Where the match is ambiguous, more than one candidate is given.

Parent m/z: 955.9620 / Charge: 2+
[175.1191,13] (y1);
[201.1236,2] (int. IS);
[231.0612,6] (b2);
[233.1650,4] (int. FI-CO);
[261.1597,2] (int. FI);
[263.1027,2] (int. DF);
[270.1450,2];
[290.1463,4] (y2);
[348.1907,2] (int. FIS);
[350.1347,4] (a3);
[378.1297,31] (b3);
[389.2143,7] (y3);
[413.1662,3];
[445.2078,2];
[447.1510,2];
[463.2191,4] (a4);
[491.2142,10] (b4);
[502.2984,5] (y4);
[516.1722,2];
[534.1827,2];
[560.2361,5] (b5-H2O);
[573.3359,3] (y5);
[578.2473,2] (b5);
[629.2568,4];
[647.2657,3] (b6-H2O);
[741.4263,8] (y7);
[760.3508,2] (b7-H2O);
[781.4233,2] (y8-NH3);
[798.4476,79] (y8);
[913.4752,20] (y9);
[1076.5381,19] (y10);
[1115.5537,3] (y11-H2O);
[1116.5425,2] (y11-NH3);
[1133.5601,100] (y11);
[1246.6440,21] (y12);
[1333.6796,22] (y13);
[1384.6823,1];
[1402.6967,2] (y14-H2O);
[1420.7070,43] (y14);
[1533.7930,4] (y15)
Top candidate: DDFISSIGYDGPAAIVDR [firm]
Modified residues: none; Elemental formula: C84H127N21O30; Explained intensity: 96%; Bonds covered: 15 of 17; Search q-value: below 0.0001; Neutral mass: 1909.909 Da; Order not fixed by the main ion series: P12-A13

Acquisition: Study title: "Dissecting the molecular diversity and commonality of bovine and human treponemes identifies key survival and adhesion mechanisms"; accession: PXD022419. Protein digestion was performed with trypsin. Measurements were performed with Q Exactive as the instrument.